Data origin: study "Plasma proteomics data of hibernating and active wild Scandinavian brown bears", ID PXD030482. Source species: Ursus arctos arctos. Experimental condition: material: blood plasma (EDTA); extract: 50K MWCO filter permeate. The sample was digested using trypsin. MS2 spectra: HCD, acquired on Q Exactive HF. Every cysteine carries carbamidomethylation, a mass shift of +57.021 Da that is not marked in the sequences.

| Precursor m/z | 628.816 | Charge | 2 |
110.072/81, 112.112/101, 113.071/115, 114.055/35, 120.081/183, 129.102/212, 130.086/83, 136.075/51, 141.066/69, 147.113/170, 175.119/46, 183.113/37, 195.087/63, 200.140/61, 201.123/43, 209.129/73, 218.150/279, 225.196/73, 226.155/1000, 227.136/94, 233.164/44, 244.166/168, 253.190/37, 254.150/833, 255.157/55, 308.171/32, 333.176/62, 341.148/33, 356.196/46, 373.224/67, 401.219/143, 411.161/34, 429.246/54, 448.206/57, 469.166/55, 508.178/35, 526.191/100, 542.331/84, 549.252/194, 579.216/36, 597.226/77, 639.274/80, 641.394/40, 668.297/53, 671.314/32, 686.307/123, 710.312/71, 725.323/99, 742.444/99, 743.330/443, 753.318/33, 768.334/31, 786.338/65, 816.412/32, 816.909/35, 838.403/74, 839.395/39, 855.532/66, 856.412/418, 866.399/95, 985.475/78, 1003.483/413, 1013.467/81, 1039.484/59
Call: [Delta:H(2)C(2)]-NLFLGHTDDAK
Reliability: 90%
Lower-ranked matches: none
PTMs: an acetaldehyde adduct on the N-terminus | Calculated mass: 1255.6197 Da | Cleavages seen: 10 of 10 | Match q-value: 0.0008 | Neutral mass: 1255.617 Da
Ions assigned: 110.072 is imm H; 113.071 is a1+; 120.081 is imm F; 129.102 is y1-H2O+; 130.086 is y1-NH3+; 141.066 is b1+; 147.113 is y1+; 195.087 is int(GH); 200.140 is y2-H2O+; 201.123 is y2-NH3+; 218.150 is y2+; 226.155 is a2+; 254.150 is b2+; 308.171 is int(LGH); 333.176 is y3+; 373.224 is a3+; 401.219 is b3+; 411.161 is int(GHTD); 448.206 is y4+; 469.166 is int(HTDD); 549.252 is y5+; 668.297 is y6-H2O+; 686.307 is y6+; 725.323 is y7-H2O+; 743.330 is y7+; 838.403 is y8-H2O+; 839.395 is y8-NH3+; 856.412 is y8+; 985.475 is y9-H2O+; 1003.483 is y9+; 1039.484 is b9+